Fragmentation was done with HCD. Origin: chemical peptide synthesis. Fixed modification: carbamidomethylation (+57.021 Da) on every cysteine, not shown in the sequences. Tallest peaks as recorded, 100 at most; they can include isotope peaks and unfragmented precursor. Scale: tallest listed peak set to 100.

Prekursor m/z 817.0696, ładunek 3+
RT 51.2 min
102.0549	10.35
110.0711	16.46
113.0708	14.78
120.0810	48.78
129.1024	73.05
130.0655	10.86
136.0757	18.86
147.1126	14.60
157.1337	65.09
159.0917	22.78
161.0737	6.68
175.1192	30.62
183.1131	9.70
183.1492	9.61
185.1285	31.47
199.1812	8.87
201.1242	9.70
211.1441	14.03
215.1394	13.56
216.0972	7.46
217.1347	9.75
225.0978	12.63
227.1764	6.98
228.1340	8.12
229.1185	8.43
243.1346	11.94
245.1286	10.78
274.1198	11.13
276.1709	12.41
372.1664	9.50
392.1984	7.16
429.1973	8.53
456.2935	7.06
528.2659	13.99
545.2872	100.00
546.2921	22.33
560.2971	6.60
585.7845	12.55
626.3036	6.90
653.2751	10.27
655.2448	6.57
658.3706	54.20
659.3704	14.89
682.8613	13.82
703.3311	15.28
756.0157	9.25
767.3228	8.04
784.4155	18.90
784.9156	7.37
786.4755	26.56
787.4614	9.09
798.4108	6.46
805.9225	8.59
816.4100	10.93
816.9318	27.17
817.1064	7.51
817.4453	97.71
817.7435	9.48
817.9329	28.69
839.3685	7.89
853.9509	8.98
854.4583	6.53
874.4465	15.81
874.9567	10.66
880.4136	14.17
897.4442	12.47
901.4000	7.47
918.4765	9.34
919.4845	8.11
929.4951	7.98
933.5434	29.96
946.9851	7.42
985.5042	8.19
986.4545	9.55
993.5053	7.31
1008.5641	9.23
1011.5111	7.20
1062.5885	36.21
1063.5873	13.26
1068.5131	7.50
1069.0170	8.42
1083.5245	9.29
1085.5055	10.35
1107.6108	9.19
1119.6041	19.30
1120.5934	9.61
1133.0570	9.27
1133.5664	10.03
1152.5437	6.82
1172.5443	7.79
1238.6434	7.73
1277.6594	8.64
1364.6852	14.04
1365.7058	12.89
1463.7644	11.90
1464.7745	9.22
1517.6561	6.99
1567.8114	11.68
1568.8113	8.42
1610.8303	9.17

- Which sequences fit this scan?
  #1 AIEDWSHFVSSAGEFKLPCLR (confident, 99%)

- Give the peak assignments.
  102.0549: Imm-E
110.0711: Imm-H
120.0810: Imm-F
157.1337: a2
159.0917: Imm-W
175.1192: y1
183.1492: int LP-CO
185.1285: b2
211.1441: int LP
215.1394: int IE-CO
216.0972: int SAG
225.0978: int SH
243.1346: int IE
274.1198: int WS
276.1709: int FK
372.1664: int SHF
429.1973: b4
528.2659: y4-NH3
545.2872: y4
546.2921: y4 M+1
560.2971: y9++
658.3706: y5
659.3704: y5 M+1
682.8613: y12++
786.4755: y6
805.9225: y14++
839.3685: b7
874.4465: y15++
933.5434: y7
986.4545: b8
1062.5885: y8
1063.5873: y8 M+1
1068.5131: y18++
1069.0170: y18++ M+1
1085.5055: b9
1119.6041: y9
1133.0570: y19++
1133.5664: y19++ M+1
1172.5443: b10
1277.6594: y11
1364.6852: y12
1463.7644: y13
1464.7745: y13 M+1
1610.8303: y14

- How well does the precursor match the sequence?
  The calculated value is m/z 817.0705, and the resulting error is -1.1 ppm.

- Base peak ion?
  For m/z 545.2872, the assignment is y4: the last 4 residues (PCLR), charge 1+.

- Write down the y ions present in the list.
  y1, y4, y5, y6, y7, y8, y9, y11, y12, y13, y14, y15, y18 and y19.